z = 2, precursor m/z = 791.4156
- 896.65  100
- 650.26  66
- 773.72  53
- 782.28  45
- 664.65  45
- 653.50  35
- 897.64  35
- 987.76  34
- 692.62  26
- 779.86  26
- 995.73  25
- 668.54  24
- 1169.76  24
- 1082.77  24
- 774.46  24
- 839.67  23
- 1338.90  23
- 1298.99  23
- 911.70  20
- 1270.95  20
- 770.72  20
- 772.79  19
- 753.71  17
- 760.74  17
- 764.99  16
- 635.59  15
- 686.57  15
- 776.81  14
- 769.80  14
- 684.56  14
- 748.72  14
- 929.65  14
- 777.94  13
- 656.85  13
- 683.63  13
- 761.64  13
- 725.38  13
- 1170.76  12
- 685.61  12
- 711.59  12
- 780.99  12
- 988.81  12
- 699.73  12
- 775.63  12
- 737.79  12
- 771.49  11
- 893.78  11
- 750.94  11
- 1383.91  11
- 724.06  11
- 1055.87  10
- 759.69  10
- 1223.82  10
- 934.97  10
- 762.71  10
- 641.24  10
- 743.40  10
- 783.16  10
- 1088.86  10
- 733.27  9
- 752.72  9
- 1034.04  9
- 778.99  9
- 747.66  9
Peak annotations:
y5 653.50
b7 686.57
y13++ 692.62
y6 752.72
parent-H2O++ 782.28
y7 839.67
y8 896.65
y8 13C 897.64
b10-H2O 911.70
b10 929.65
y9 995.73
y10 1082.77
y11 1169.76
y11 13C 1170.76
b12 1223.82
y12 1270.95
b13 1338.90
y13 1383.91
Call: VVLTSSVGSVYMDPK 99%
Calculated mass: 1580.8120 Da | Mass error: +2.9 ppm | Matched intensity: 38% | Measured neutral mass: 1580.817 Da | Stretches of unproven order: Y11-M12, P14-K15

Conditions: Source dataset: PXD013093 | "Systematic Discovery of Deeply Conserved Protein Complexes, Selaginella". Species sampled: Selaginella moellendorffii. Experimental condition: run type: fraction series; material: green tissue; extract: native protein extract, size exclusion chromatography; fraction: SEC fraction 26. Proteolysis: trypsin. These spectra were measured on Orbitrap Fusion Lumos. Expect fragment mass errors of up to 0.5 m/z.